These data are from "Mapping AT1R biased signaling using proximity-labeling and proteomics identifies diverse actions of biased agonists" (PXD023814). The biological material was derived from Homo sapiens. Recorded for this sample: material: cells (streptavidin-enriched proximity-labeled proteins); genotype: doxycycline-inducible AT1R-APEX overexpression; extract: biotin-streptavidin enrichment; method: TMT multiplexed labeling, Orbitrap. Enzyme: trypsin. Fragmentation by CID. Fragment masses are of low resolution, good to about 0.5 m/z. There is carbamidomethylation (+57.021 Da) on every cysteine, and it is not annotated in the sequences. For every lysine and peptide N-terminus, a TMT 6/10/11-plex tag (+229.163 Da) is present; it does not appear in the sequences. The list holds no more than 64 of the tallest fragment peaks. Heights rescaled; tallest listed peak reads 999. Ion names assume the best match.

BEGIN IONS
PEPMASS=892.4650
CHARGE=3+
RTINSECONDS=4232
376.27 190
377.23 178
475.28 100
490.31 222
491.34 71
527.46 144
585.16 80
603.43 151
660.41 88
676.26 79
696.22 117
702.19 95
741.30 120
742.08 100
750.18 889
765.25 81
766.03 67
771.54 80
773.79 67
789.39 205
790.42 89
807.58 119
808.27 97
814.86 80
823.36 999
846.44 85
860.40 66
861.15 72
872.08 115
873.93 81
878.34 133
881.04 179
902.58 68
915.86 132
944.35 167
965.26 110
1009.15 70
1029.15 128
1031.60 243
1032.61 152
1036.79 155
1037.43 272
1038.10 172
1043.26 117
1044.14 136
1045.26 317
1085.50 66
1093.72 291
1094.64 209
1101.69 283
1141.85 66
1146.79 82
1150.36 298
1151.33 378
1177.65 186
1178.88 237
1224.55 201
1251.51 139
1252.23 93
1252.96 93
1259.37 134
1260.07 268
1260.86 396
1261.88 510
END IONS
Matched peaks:
376.27 → y1 +K
475.28 → y2 +V
789.39 → y5 +SNL
902.58 → y6 +I
1031.60 → y7 +E
1146.79 → y8 +D
750.18 → y11 2+ +NSE[Cation:Na]
807.58 → y12 2+ +D
872.08 → y13 2+ +E
965.26 → y15 2+ +VS
1093.72 → y18 2+ +IGS
490.31 → b2 +FI
603.43 → b3 +I
660.41 → b4 +G
846.44 → b6 +SV
1177.65 → b9 +SED
823.36 → b13 2+
771.54 → y5-H2O
1150.36 → y19 2+ or b19 2+
491.34 → b2 iso1
790.42 → y5 iso1
1032.61 → y7 iso1
Putative IDs:
1) FIIGSVSEDNSEDEISNLVK with a sodium ion in place of a proton (+21.982 Da); the site is not settled [90%]
Source protein: Acetyl-CoA carboxylase 1 (ACACA, Q13085)